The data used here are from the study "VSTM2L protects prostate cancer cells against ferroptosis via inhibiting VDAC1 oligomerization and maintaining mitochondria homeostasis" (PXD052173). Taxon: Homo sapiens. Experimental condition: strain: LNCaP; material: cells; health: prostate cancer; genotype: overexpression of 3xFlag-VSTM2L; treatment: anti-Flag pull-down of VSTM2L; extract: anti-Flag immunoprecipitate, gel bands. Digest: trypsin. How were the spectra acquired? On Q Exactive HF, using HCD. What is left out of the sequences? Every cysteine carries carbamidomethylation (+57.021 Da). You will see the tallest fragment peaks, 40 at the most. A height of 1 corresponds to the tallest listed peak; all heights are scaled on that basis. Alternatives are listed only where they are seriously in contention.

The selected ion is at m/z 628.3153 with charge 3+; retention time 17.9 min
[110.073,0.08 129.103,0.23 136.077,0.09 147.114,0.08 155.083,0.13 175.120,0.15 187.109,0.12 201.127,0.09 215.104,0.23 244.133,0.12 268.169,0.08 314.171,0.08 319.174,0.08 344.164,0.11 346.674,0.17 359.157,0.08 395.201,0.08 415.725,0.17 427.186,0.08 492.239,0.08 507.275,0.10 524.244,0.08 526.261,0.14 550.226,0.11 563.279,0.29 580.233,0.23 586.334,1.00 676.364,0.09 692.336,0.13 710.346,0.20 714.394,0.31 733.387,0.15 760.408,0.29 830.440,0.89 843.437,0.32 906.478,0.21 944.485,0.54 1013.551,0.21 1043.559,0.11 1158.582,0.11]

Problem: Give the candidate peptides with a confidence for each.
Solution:
1. KDPANPSPVM[Oxidation]PGIATSER - high

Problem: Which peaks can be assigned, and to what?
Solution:
ion	m/z
y1	175.120
b2	244.133
int(PVM[Oxidation])	344.164
b7-H2O^2	346.674
b8-H2O^2	395.201
y8^2	415.725
y4	492.239
b5	526.261
y5	563.279
y6	676.364
b7-H2O	692.336
b7	710.346
y7	733.387
y8	830.440
b9	906.478

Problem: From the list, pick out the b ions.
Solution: b2, b5, b7 and b9.

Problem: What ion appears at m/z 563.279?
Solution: At m/z 563.279: y5, corresponding to the last 5 residues (ATSER), charge 1+.

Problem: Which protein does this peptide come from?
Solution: Ubiquitin carboxyl-terminal hydrolase 54 (USP54, Q70EL1), residues 1030 to 1047.

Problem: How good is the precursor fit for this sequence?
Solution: The computed m/z is 628.3158; the error is therefore -0.7 ppm.